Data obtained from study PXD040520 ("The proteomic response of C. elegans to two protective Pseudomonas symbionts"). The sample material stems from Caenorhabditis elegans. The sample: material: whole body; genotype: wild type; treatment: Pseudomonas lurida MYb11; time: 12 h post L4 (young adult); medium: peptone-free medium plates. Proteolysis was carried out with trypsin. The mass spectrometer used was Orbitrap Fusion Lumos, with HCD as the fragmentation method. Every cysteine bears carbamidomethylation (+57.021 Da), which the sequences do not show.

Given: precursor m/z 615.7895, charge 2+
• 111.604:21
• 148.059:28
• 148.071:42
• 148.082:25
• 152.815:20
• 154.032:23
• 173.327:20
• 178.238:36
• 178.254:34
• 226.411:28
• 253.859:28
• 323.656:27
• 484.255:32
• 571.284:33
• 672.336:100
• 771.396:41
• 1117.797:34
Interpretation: SGNSNVTSPPDR, probability 90%
Modified residues: none
Elemental formula: C48H79N17O21
Matched intensity: 36%
Cleavages seen: 4 of 11
Protein match: Eukaryotic translation initiation factor 3 subunit A (egl-45, P34339)
Position in protein: 1024-1035
Taxon: Caenorhabditis elegans
Measured neutral mass: 1229.564 Da
Labelled peaks:
y4 484.255
y5 571.284
y6 672.336
y7 771.396